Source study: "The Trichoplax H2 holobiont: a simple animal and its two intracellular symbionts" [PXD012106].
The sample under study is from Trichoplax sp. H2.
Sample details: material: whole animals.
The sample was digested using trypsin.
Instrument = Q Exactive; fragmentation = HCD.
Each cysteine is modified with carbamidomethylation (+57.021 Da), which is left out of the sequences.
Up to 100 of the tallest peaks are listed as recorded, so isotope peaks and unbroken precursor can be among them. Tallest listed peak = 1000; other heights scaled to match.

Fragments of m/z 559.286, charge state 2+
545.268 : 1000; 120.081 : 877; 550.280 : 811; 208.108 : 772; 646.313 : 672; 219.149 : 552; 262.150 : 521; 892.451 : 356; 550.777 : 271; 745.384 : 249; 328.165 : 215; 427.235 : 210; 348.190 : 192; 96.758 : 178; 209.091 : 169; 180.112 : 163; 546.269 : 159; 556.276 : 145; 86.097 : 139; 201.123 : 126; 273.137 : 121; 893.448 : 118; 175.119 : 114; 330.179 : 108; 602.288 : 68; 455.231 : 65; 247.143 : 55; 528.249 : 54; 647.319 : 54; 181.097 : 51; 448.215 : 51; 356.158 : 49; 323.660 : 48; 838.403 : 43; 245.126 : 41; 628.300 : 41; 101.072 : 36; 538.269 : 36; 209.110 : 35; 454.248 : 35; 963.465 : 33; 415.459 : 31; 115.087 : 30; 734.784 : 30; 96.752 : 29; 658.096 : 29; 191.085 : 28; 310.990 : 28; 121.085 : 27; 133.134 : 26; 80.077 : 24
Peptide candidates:
#1 QPFVTPGESR (99%)
Calculated monoisotopic mass: 1116.5564 Da; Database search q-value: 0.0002; Observed mass: 1116.557 Da
Identified fragments:
y5: 545.268
immonium F: 120.081
precursor-H2O 2+: 550.280
b2-H2O: 208.108
y6: 646.313
internal FV-CO: 219.149
y2: 262.150
y8: 892.451
precursor-H2O 2+ isotope: 550.777
y7: 745.384
internal FVT: 348.190
b2-NH3: 209.091
y5 isotope: 546.269
b5-NH3: 556.276
internal VT: 201.123
y5 2+: 273.137
y8 isotope: 893.448
y1: 175.119
internal FVT-H2O: 330.179
b4-NH3: 455.231
internal FV: 247.143
y6 isotope: 647.319
y4: 448.215
b3-NH3: 356.158
y6 2+: 323.660
b8-H2O: 838.403
y2-NH3: 245.126
y6-H2O: 628.300
a1: 101.072
b2-H2O isotope: 209.110
b4-H2O: 454.248
immonium F isotope: 121.085